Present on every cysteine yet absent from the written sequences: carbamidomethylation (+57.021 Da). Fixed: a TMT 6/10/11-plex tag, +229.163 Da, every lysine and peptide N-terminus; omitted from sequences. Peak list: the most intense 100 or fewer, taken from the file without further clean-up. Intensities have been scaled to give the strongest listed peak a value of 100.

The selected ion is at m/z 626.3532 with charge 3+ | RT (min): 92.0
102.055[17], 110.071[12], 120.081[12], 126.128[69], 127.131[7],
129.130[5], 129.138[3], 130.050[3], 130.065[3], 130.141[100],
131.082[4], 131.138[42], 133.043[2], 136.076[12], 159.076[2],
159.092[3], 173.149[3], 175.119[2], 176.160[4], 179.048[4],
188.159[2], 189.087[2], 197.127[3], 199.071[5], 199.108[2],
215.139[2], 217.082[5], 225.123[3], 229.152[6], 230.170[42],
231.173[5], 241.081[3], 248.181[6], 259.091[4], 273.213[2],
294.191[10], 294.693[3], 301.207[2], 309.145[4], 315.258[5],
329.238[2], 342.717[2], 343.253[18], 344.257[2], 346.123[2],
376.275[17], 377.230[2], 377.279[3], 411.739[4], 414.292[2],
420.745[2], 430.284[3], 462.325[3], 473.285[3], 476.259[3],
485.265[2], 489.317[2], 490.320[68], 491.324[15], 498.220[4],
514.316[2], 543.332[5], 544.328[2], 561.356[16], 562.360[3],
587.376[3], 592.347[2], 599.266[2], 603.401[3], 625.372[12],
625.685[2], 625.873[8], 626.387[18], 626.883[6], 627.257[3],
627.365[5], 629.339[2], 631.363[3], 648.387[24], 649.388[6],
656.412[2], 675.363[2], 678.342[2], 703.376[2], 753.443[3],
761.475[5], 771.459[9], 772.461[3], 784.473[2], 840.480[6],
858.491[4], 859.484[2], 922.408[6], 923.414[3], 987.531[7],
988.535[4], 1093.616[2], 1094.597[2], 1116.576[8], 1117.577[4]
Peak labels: y_1 +K at 376.275, y_3 +AN at 561.356, y_4 +S at 648.387, y_5 +L at 761.475, b_1 +L at 343.253, b_2 +F at 490.320, b_3 +P at 587.376, b_5 +PS at 771.459, b_6 +S at 858.491, b_7 +E at 987.531, b_8 +E at 1116.576, y_4-NH3 at 631.363, b_5-H2O at 753.443, b_6-H2O at 840.480, a_1 at 315.258, a_2 at 462.325, int. SA-CO at 131.082, int. SA at 159.076, int. SE-CO at 189.087, int. SE-H2O at 199.071, int. SE at 217.082, int. EE-H2O at 241.081, int. EE at 259.091, int. SEE at 346.123, int. PPSSE at 498.220, int. PPSSEE at 627.257, E immonium at 102.055, F immonium at 120.081, intact tag at 230.170, reporter at 126.128, reporter at 127.131, reporter at 129.130, reporter at 129.138, reporter at 130.141, reporter at 131.138, intact tag isotope at 231.173, b_1 isotope at 344.257, y_1 isotope at 377.279, b_2 isotope at 491.324, y_3 isotope at 562.360, y_4 isotope at 649.388, b_5 isotope at 772.461, b_7 isotope at 988.535, b_8 isotope at 1117.577
Candidate: LFPPSSEELSANK 0.99
Modifications: only the fixed ones
Elemental formula: C79[13C]8H139N17[15N]2O26
Calculated mass: 1876.0348 Da
Precursor mass error: +1.6 ppm
Intensity explained: 73%
Bond coverage: 10 of 12
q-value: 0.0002
Measured neutral mass: 1876.038 Da
Peptide ends: one end was not made by the enzyme
Order not fixed by the main ion series: P4-S5, A11-N12

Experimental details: Sample source (organism): Equus caballus. Sample conditions: material: saliva; mixed conditions: acute abdominal disease and healthy horses with pooled internal standard. The protease here was trypsin. Spectra were acquired on Q Exactive Plus.